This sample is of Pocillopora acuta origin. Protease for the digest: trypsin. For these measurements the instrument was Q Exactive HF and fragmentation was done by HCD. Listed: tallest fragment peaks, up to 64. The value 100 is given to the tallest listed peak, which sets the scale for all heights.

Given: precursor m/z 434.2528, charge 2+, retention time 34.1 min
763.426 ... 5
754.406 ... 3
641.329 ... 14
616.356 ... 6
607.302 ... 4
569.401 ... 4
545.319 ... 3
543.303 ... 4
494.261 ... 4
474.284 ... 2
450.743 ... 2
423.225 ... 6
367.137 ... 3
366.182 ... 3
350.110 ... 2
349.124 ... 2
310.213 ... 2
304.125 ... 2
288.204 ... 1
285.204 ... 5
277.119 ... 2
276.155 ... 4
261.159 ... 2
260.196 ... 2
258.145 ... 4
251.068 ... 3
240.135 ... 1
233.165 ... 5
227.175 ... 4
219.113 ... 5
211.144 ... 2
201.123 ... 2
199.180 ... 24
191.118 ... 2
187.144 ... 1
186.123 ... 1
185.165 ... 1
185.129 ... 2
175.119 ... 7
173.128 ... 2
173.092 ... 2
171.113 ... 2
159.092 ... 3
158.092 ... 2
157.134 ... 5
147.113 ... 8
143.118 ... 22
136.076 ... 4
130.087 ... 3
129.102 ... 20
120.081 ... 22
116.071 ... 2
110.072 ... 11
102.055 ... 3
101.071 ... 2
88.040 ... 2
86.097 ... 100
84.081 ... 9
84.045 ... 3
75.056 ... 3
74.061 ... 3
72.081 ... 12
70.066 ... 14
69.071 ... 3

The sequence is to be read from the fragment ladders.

Precursor m/z = 434.2528, charge = 2+, neutral mass = 866.491 Da.

The y series goes from the C-terminus, and its starting value is water plus a proton (19.018):
y1 147.113: +128.095 = K
y2 276.155: +129.042 = E
y3 423.225: +147.070 = F
y4 494.261: +71.036 = A
y5 641.329: +147.068 = F
y6 754.406: +113.077 = L/I
Intact peptide (MH+) less the final y ion: 113.09 = L/I

IIFAFEK matches; calculated mass 866.490 Da. The ladders do not distinguish L from I.

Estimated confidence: high, 99%
Matched peaks: 86.097 -> immonium L/I; 199.180 -> a2; 120.081 -> immonium F; 129.102 -> y1-H2O; 641.329 -> y5; 84.081 -> immonium K-NH3; 147.113 -> y1; 423.225 -> y3; 219.113 -> internal FA; 233.165 -> internal IF-CO; 227.175 -> b2; 494.261 -> y4; 258.145 -> y2-H2O; 276.155 -> y2; 130.087 -> y1-NH3; 84.045 -> immonium E-H2O; 102.055 -> immonium E; 754.406 -> y6; 366.182 -> internal FAF; 277.119 -> internal FE; 261.159 -> internal IF; 191.118 -> internal FA-CO
Probably co-isolated: GIDNHFAAWLR/3 at m/z 433.89, with 171.113 -> b2; 175.119 -> y1; 288.204 -> y2; 474.284 -> y3; 545.319 -> y4; 616.356 -> y5; 763.426 -> y6